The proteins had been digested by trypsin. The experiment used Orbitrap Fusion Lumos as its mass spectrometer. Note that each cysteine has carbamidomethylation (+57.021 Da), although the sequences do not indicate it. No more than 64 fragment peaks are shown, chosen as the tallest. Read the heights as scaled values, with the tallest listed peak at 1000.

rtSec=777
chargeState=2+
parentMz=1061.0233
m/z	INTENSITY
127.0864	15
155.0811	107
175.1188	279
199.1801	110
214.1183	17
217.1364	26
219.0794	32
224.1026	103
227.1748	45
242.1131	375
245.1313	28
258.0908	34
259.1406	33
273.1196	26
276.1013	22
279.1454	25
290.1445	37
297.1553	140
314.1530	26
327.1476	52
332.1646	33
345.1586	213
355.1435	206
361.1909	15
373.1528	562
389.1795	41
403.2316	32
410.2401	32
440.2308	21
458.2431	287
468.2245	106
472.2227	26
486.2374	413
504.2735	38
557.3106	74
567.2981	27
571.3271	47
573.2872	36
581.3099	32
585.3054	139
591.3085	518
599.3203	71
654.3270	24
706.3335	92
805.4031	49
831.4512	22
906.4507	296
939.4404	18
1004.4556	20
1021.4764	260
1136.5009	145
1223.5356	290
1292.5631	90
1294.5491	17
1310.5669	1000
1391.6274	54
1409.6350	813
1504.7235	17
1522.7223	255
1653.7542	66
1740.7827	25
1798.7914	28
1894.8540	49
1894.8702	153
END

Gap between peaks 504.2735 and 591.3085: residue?
They sit 87.0350 apart, and that matches serine (S) (residue mass 87.0320).

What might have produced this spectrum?
ILPGSMIVSSDDTVDSTIDR - 99%

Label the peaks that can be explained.
1310.5669: y12; 1409.6350: y13; 373.1528: internal PGSM; 591.3085: y5; 486.2374: internal PGSMI; 242.1131: internal PGS; 906.4507: y8; 1223.5356: y11; 175.1188: y1; 1021.4764: y9; 1522.7223: y14; 1894.8702: y18; 1136.5009: y10; 585.3054: internal PGSMIV; 199.1801: a2; 155.0811: internal PG; 224.1026: internal PGS-H2O; 706.3335: y6; 1292.5631: y12-H2O; 599.3203: b6; 1653.7542: y15; 1391.6274: y13-H2O; 805.4031: y7; 571.3271: a6; 227.1748: b2; 504.2735: y4; 290.1445: y2; 258.0908: internal GSM-H2O; 332.1646: internal SMI; 219.0794: internal SM; 403.2316: y3; 581.3099: b6-H2O; 245.1313: internal MI; 273.1196: y2-NH3; 217.1364: internal MI-CO; 314.1530: internal SMI-H2O; 1740.7827: y16; 276.1013: internal GSM; 1004.4556: y9-NH3; 1504.7235: y14-H2O; 127.0864: internal PG-CO